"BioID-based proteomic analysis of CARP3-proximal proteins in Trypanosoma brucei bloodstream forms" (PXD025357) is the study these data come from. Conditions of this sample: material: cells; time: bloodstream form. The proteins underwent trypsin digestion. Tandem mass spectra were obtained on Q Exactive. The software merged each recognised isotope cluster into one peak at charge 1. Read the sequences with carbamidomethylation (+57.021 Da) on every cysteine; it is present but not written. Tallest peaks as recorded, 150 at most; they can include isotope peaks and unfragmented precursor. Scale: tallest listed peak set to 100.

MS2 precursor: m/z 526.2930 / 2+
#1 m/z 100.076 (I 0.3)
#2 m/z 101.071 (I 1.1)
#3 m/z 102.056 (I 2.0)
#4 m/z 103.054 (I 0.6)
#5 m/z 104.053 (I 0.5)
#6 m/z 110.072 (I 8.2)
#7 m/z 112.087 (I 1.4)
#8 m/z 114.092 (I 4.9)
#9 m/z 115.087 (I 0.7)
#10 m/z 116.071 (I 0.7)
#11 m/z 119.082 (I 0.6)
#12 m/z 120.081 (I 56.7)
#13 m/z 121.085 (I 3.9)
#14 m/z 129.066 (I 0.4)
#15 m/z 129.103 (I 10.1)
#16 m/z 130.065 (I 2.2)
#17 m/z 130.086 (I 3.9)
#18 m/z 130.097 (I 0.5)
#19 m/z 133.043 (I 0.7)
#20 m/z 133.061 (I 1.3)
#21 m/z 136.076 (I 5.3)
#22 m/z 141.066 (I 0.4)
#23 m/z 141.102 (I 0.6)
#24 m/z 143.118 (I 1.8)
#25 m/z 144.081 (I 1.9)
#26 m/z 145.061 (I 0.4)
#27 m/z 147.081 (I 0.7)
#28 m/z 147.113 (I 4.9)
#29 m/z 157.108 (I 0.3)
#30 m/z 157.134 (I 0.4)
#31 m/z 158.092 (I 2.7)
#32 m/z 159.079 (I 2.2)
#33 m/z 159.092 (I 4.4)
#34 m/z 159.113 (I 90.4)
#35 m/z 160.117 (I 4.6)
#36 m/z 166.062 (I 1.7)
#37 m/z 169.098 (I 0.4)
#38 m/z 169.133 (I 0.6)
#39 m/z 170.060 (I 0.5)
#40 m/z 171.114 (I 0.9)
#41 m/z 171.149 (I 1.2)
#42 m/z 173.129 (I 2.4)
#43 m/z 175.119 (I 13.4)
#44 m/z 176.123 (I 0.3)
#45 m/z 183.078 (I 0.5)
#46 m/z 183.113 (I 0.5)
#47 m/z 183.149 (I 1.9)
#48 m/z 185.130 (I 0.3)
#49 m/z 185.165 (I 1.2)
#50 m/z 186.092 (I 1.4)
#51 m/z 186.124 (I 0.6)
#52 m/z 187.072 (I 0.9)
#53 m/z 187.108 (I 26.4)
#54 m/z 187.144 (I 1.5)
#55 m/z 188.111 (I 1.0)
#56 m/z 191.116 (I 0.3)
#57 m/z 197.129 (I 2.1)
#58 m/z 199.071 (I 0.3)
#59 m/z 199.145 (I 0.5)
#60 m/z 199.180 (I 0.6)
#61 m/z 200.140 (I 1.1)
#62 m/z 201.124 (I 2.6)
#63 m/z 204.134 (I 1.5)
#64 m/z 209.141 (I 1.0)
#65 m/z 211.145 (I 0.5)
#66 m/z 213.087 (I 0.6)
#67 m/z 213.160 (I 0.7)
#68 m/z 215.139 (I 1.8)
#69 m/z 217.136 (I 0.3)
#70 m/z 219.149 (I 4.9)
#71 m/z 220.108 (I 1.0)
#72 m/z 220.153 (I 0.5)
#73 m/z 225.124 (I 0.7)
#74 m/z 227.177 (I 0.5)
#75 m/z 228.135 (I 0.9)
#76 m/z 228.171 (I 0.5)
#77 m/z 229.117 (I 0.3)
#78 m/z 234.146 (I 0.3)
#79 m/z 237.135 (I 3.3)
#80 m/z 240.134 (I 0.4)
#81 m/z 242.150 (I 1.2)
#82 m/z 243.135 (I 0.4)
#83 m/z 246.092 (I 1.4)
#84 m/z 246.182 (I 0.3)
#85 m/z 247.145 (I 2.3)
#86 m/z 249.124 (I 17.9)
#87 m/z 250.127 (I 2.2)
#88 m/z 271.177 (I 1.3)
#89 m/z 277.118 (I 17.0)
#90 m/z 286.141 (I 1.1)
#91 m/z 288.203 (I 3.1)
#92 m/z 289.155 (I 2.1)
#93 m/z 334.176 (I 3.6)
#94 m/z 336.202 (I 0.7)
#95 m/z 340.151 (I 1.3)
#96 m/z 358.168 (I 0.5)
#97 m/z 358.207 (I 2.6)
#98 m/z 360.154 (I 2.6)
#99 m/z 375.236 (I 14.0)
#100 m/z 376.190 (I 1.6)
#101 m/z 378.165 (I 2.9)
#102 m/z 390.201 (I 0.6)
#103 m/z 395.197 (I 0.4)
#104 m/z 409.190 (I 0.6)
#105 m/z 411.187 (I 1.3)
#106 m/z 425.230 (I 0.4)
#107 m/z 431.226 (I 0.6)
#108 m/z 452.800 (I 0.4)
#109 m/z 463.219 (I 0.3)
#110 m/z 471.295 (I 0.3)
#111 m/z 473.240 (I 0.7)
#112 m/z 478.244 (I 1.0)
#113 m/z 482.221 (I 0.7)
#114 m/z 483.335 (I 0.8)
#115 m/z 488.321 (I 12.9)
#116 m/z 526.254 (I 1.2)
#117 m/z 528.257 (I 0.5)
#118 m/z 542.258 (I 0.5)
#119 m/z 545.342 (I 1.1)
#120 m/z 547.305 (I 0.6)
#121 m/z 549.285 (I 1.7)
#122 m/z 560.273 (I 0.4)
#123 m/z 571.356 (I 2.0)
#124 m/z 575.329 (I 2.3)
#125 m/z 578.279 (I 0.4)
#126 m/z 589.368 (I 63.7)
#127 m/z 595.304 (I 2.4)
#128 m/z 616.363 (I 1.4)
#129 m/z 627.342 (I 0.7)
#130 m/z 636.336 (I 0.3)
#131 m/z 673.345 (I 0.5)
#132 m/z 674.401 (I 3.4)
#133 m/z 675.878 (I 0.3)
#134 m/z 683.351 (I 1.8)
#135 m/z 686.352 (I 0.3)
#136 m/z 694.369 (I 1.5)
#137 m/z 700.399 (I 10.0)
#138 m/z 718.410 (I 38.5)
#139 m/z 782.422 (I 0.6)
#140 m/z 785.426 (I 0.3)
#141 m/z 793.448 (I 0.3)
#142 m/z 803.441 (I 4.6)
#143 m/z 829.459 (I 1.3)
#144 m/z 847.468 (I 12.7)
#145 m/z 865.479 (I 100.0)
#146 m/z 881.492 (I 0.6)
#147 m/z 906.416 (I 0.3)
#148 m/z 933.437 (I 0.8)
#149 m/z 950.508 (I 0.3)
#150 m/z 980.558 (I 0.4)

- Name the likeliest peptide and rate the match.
  1. SVFETLSLR	99%

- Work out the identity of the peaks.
  865.479: y7
159.113: a2
589.368: y5
120.081: imm(F)
718.410: y6
187.108: b2
249.124: internal FE-CO
277.118: internal FE
375.236: y3
175.119: y1
488.321: y4
847.468: y7-H2O
700.399: y6-H2O
219.149: internal VF-CO
160.117: a2 13C
121.085: imm(F) 13C
334.176: b3
288.203: y2
378.165: internal FET
158.092: y1-NH3
358.207: y3-NH3
201.124: internal LS
360.154: internal FET-H2O
173.129: internal LS-CO
247.145: internal VF
250.127: internal FE-CO 13C
197.129: internal TL-H2O
571.356: y5-H2O
102.056: imm(E)
215.139: internal TL
376.190: internal VFE
187.144: internal TL-CO
112.087: imm(R-NH3)
271.177: y2-NH3
188.111: b2 13C
183.113: internal LS-H2O
220.153: internal VF-CO 13C
169.098: b2-H2O
471.295: y4-NH3
176.123: y1 13C
463.219: b4
157.108: y1-H2O

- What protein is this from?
  Calcium channel protein, putative (Tb10.70.4750, Q38BV7), residues 266 to 274.

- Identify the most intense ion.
  What appears at m/z 865.479 is y7, namely the last 7 residues (FETLSLR), charge 1+.

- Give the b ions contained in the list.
  b2, b3 and b4.